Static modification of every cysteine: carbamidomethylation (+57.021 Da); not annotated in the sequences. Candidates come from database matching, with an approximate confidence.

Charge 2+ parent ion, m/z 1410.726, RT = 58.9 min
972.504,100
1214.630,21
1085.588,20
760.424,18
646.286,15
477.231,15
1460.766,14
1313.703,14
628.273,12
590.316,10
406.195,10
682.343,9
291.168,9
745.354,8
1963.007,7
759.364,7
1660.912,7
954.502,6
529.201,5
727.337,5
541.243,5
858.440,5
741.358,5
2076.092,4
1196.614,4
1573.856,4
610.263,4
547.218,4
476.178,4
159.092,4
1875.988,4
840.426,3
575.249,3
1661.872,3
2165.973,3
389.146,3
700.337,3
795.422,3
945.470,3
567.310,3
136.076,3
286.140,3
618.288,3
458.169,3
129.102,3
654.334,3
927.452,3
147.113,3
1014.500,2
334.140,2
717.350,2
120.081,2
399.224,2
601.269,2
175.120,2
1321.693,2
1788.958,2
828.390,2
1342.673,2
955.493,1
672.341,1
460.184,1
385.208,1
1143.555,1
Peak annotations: 972.50 y10, 1214.63 y12, 1085.59 y11, 760.42 y8, 646.29 b6, 477.23 y5, 1460.77 y14, 1313.70 y13, 628.27 b6-H2O, 590.32 y6, 406.20 y4, 291.17 y3, 745.35 b7, 1963.01 y19, 727.34 b7-H2O, 858.44 b8, 2076.09 y20, 1196.61 y12-H2O, 1573.86 y15, 476.18 internal SSWD, 159.09 imm W, 1875.99 y18, 840.43 b8-H2O, 575.25 b5, 389.15 internal SWD, 945.47 b9, 286.14 internal DAV, 618.29 a6, 129.10 y1-H2O, 927.45 b9-H2O, 147.11 y1, 1014.50 b10-H2O, 120.08 imm F, 399.22 internal DAVL, 1788.96 y17, 1342.67 b13-H2O, 460.18 internal SWDA
What it could be:
  VSSWDAVLSSQSLFVEIPDGLLADGSK | 99%
Mods: none
Formula: C126H198N30O43
Matched intensity: 79%
Cleavages seen: 18 of 26
Species: Homo sapiens
Observed mass: 2819.437 Da

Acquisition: Species: Homo sapiens. Proteins were cut into peptides with trypsin. The method of fragmentation was HCD.